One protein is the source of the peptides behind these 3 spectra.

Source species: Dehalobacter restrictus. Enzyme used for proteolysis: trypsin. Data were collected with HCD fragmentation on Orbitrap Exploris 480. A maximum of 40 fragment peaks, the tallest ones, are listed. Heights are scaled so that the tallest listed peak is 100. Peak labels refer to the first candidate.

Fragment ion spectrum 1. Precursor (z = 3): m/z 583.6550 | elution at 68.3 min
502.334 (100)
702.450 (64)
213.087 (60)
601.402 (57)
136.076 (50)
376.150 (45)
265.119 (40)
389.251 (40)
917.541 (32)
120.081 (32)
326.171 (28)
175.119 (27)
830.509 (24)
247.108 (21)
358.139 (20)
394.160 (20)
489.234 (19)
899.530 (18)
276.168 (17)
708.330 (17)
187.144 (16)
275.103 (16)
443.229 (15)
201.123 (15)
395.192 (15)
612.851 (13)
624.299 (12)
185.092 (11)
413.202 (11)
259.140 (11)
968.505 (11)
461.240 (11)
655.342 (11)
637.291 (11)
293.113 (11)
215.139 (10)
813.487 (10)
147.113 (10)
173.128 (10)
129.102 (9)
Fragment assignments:
y1 175.119
y2 276.168
y3 389.251
y4 502.334
y5 601.402
y6 702.450
y7 830.509
y8 917.541
b2 293.113
b3 394.160
y2-NH3 259.140
y7-NH3 813.487
y8-H2O 899.530
y11-H2O++ 612.851
b2-H2O 275.103
b3-H2O 376.150
b4-H2O 489.234
a2 265.119
internal-IS-CO 173.128
internal-PD-CO 185.092
internal-TL-CO 187.144
internal-IS 201.123
internal-PD 213.087
internal-TL 215.139
internal-LPD 326.171
internal-PDIS 413.202
imm(Y) 136.076
Candidate: EYTLPDISQTVIITR
Match probability: 99%

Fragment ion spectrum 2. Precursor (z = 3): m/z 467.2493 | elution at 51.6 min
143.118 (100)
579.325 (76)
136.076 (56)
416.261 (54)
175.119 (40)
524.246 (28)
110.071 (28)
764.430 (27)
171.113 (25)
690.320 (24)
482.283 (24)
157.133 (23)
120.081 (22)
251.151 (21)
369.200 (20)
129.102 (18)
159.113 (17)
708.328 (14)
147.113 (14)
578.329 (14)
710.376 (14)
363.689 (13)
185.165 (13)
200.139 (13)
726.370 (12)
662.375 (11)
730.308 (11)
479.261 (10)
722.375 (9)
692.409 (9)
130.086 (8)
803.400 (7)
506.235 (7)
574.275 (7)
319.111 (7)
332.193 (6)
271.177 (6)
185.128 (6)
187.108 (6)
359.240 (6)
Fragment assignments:
y1 175.119
y3 359.240
y4 416.261
y5 579.325
y6 692.409
b2 251.151
b5 524.246
b7 708.328
y2-NH3 271.177
b5-H2O 506.235
b7-H2O 690.320
b8-H2O 803.400
internal-AI-CO 157.133
internal-AI 185.128
imm(H) 110.071
imm(Y) 136.076
Candidate: LHTGDPSIYGAIR
Match probability: 99%

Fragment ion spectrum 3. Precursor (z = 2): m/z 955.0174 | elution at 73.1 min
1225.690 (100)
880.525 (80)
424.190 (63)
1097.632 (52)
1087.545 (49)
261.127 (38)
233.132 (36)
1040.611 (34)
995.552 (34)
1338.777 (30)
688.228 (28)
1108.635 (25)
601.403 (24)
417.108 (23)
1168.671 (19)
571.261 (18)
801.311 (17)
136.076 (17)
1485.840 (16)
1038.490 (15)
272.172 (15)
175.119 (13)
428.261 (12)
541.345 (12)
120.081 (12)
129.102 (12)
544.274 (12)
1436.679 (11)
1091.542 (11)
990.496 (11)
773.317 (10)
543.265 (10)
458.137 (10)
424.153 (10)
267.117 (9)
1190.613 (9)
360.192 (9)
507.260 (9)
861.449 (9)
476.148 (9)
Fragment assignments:
y1 175.119
y5 601.403
y10 1040.611
y11 1097.632
y12 1168.671
y13 1225.690
y14 1338.777
y15 1485.840
b2 261.127
b3 424.190
b4 571.261
b3-CH4SO 360.192
b4-CH4SO 507.260
a2 233.132
a4 543.265
imm(F) 120.081
imm(Y) 136.076
Candidate: M(ox)IYFIGAGPGAVDLITVR
Match probability: 99%

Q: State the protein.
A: Precorrin-4 C(11)-methyltransferase (cobM, A0A857DLV1).

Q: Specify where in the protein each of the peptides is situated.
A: MIYFIGAGPGAVDLITVR (1-18), LHTGDPSIYGAIR (78-90), EYTLPDISQTVIITR (122-136).

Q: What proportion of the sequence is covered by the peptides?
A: 46 of 261 amino acid residues (18%).